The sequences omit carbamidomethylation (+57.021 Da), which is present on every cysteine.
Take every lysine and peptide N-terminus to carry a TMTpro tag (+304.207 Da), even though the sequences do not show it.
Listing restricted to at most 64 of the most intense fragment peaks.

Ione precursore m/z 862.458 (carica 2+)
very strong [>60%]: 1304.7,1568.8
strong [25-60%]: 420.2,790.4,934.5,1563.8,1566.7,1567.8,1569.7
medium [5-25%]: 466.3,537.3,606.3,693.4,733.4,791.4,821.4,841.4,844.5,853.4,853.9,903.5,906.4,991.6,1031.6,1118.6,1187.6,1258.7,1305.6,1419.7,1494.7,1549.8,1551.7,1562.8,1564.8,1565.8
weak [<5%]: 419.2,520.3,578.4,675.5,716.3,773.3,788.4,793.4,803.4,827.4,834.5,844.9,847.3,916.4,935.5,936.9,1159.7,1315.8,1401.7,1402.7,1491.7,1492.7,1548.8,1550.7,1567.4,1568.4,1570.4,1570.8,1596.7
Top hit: DWSQLGPVAGSFR (prob. 0.99)
PTMs: only the fixed ones; Theoretical neutral mass: 1722.9014 Da; Intensity explained: 58%; Cleavages seen: 11 of 12; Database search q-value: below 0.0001; Measured neutral mass: 1722.901 Da; Residues whose order the peaks leave open: P7-V8
Assigned peaks: 420.2 -> b1, 466.3 -> y4, 520.3 -> y5-NH3, 537.3 -> y5, 578.4 -> a2, 606.3 -> b2, 675.5 -> b3-H2O, 693.4 -> b3, 716.3 -> y7-NH3, 733.4 -> y7, 773.3 -> y8-NH3, 790.4 -> y8, 791.4 -> y8 isotope, 793.4 -> a4, 803.4 -> b4-H2O, 821.4 -> b4, 853.4 -> prec-H2O++, 903.5 -> y9, 906.4 -> a5, 916.4 -> b5-H2O, 934.5 -> b5, 935.5 -> b5 isotope, 991.6 -> b6, 1031.6 -> y10, 1118.6 -> y11, 1159.7 -> a8, 1187.6 -> b8, 1258.7 -> b9, 1304.7 -> y12, 1305.6 -> y12 isotope, 1315.8 -> b10, 1402.7 -> b11, 1549.8 -> b12, 1550.7 -> b12 isotope

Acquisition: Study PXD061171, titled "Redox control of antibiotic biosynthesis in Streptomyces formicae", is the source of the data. The sample derives from Streptomyces formicae. Experimental condition: material: whole-cell biomass; medium: SFM agar; time: 5 days growth. Digestion enzyme: trypsin. The instrument was Orbitrap Eclipse, and the fragmentation method was CID. MS2 resolution: low (0.5 m/z tolerance).